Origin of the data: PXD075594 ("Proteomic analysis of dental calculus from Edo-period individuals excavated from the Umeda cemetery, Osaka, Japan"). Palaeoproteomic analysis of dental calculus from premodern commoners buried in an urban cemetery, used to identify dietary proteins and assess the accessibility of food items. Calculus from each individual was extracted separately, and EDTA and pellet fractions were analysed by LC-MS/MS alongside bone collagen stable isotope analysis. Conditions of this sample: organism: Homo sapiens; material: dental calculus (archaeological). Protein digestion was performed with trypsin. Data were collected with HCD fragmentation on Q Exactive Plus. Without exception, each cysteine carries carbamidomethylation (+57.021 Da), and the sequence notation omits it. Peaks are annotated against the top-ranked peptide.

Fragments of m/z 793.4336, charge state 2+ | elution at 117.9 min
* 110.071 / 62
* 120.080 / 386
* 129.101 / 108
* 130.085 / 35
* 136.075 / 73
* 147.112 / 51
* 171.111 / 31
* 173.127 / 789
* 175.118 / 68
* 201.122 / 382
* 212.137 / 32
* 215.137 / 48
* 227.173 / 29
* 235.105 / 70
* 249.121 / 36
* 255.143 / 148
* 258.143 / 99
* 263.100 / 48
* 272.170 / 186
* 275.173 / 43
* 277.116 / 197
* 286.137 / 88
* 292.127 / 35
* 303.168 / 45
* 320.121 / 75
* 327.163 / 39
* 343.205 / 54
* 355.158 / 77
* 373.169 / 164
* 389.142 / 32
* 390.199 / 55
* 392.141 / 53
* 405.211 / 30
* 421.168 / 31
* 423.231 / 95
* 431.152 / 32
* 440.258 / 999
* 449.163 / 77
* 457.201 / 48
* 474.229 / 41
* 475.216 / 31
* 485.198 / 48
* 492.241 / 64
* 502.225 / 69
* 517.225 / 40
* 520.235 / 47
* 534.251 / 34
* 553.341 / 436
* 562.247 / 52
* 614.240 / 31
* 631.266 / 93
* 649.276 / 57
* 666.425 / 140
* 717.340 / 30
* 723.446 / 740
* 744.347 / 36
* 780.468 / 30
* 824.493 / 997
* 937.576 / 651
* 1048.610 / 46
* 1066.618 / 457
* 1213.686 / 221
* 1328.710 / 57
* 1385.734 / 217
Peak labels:
  175.118 y1 +R
  272.170 y2 +P
  343.205 y3 +A
  440.258 y4 +P
  553.341 y5 +L
  666.425 y6 +L
  723.446 y7 +G
  824.493 y8 +T
  937.576 y9 +L
  1066.618 y10 +E
  1213.686 y11 +F
  1328.710 y12 +D
  1385.734 y13 +G
  201.122 b2 +SL
  258.143 b3 +G
  373.169 b4 +D
  520.235 b5 +F
  649.276 b6 +E
  255.143 y2-NH3
  423.231 y4-NH3
  1048.610 y10-H2O
  355.158 b4-H2O
  502.225 b5-H2O
  631.266 b6-H2O
  744.347 b7-H2O
  173.127 a2
  492.241 a5
  171.111 internal LG
  215.137 internal LT
  227.173 internal LL
  235.105 internal DF-CO
  249.121 internal FE-CO
  263.100 internal DF
  277.116 internal FE
  286.137 internal LGD
  320.121 internal GDF
  390.199 internal FEL
  392.141 internal DFE
  449.163 internal GDFE
  120.080 F immonium
Best match: SLGDFELTGLLPAPR
Confidence: 0.99
Alternatives: n/a
Share of listed intensity explained: 89%; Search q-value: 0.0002; Measured neutral mass: 1584.853 Da